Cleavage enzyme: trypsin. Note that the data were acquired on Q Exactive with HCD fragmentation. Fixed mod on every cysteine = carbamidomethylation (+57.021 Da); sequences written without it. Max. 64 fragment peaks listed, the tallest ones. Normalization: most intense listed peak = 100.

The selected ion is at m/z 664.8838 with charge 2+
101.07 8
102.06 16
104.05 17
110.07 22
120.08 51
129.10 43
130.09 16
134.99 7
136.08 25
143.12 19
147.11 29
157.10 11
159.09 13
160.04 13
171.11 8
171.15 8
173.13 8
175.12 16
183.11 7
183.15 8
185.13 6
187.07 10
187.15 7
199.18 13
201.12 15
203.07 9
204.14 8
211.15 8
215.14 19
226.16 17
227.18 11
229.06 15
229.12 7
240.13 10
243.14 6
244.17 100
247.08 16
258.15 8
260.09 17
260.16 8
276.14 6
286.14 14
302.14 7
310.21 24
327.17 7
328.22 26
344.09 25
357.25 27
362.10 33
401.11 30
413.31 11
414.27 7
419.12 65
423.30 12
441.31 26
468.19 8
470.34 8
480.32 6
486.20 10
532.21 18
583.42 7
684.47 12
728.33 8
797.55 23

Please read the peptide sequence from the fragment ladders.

Precursor at m/z 664.8838 and 2+, hence neutral mass 1327.753 Da.

y series, read from the C-terminus, starting from water plus a proton (19.018):
y1 147.11: +128.09 = K
y2 244.17: +97.06 = P
y3 357.25: +113.08 = L/I
y4 470.34: +113.09 = L/I
y5 583.42: +113.08 = L/I
y6 684.47: +101.05 = T
y7 797.55: +113.08 = L/I
Remaining mass between the last y ion and MH+: 531.21 = a gap, left open

In the b series, reading runs from the N-terminus and begins at a proton (1.007):
b1 160.04: +159.03 = M with the terminal +27.99
b2 247.08: +87.04 = S
b3 362.10: +115.02 = D
b4 419.12: +57.02 = G
b5 532.21: +113.09 = L/I

(fo)-MSDGILTIILPK is the matched peptide, and its calculated mass is 1327.742 Da. Telling L from I takes more than these masses.

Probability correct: 90%
Annotation: imm M 104.05 | y_1-H2O 129.10 | y_1-NH3 130.09 | internal GI-CO 143.12 | y_1 147.11 | b_1 160.04 | internal GI 171.11 | internal LP-CO 183.15 | internal LT-CO 187.15 | internal IL-CO 199.18 | internal SD 203.07 | internal LP 211.15 | internal LT 215.14 | y_2-H2O 226.16 | internal IL 227.18 | b_2-H2O 229.06 | y_2 244.17 | b_2 247.08 | internal SDG 260.09 | internal DGI 286.14 | internal ILT-H2O 310.21 | internal ILT 328.22 | b_3-H2O 344.09 | y_3 357.25 | b_3 362.10 | b_4-H2O 401.11 | b_4 419.12 | internal ILTI 441.31 | y_4 470.34 | b_5 532.21 | y_5 583.42 | y_6 684.47 | b_7-H2O 728.33 | y_7 797.55